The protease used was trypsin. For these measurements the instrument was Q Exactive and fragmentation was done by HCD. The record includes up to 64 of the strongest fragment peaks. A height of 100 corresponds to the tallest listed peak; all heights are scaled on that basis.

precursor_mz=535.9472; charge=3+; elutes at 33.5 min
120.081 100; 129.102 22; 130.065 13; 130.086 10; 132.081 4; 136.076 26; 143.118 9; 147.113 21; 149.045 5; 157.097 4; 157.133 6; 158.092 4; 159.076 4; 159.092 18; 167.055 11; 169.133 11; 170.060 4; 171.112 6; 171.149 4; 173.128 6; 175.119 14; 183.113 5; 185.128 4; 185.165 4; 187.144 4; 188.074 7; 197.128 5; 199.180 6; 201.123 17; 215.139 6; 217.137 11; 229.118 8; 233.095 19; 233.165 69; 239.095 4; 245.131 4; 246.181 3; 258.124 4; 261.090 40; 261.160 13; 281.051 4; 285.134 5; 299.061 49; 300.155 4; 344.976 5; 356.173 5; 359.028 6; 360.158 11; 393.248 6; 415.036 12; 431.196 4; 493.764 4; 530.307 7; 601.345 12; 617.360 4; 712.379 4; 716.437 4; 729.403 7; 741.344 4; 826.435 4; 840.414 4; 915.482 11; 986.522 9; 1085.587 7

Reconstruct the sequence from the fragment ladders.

Precursor record: m/z 535.9472 | charge 3+ | neutral mass 1604.820 Da.

y-ion ladder, read starting at the C-terminus, from H2O plus a proton (19.018):
y1 147.113: +128.095 = K
y2 246.181: +99.068 = V
y3 393.248: +147.067 = F
y4 530.307: +137.059 = H
y5 601.345: +71.038 = A
y6 729.403: +128.058 = Q
y7 915.482: +186.079 = W
y8 986.522: +71.040 = A
y9 1085.587: +99.065 = V
The whole peptide (MH+) lies 520.24 above the last y ion, matching a gap, left open

The steps fix {520.24}VAWQAHFVK, where a mass stands for residues that they leave open.

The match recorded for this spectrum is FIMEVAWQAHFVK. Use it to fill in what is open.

520.24: FIME, 520.236 by calculation
Calculated mass 1604.817 Da; observed 1604.820 Da.

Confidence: secure, 99%
Explained peaks: 147.113 [y1]; 246.181 [y2]; 393.248 [y3]; 197.128 [y3^2]; 530.307 [y4]; 601.345 [y5]; 729.403 [y6]; 915.482 [y7]; 986.522 [y8]; 493.764 [y8^2]; 1085.587 [y9]; 261.160 [b2]; 129.102 [y1-H2O]; 130.086 [y1-NH3]; 712.379 [y6-NH3]; 233.165 [a2]; 143.118 [VA-CO internal]; 171.112 [VA internal]; 201.123 [EV-CO internal]; 217.137 [IM-CO internal]; 229.118 [EV internal]; 233.095 [ME-CO internal]; 245.131 [IM internal]; 258.124 [AW internal]; 261.090 [ME internal]; 285.134 [HF internal]; 300.155 [EVA internal]; 356.173 [AHF internal]; 360.158 [MEV internal]; 431.196 [MEVA internal]; 120.081 [immonium F]; 159.092 [immonium W]